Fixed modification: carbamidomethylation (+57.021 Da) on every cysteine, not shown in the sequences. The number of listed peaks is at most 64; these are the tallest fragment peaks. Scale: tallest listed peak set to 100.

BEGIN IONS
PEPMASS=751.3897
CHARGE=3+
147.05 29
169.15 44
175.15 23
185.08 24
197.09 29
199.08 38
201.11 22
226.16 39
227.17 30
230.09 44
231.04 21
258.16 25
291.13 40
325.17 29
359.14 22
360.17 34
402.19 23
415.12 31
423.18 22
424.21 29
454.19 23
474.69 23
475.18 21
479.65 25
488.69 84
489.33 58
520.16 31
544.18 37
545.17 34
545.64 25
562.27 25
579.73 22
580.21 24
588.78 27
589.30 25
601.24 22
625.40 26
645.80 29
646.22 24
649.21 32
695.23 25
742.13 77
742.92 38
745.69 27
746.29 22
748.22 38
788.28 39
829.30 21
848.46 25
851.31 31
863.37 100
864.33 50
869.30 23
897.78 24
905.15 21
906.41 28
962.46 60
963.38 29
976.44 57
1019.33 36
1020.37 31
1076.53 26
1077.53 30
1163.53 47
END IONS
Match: IPRHELTEISNVDVETQSGK (0.99)
Formula: C95H158N28O35; Calculated monoisotopic mass: 2251.1444 Da; Cleavages seen: 12 of 19; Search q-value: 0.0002; Neutral mass: 2251.147 Da; Residues whose order the peaks leave open: I1-L6, T16-Q17, S18-G19
Explained peaks: y1 (147.05); y3 (291.13); y5 (520.16); y6 (649.21); y6 2+ (325.17); y7 (748.22); y8 (863.37); y9 (962.46); y10 (1076.53); y11 (1163.53); b6 (746.29); b7 2+ (424.21); b8 (976.44); b8 2+ (488.69); b10 2+ (588.78); b11 2+ (645.80); b12 2+ (695.23); y4-NH3 (402.19); b10-H2O 2+ (579.73); y8 13C (864.33); y9 13C (963.38)

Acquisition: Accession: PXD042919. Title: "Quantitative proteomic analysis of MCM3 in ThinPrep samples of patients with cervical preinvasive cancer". organism=Homo sapiens. Conditions of this sample: material: cervical cytology cells (ThinPrep liquid-based sample); method: Orbitrap Fusion Lumos, DDA. The proteins underwent trypsin digestion. Low-resolution MS/MS; allow 0.5 m/z on fragment masses.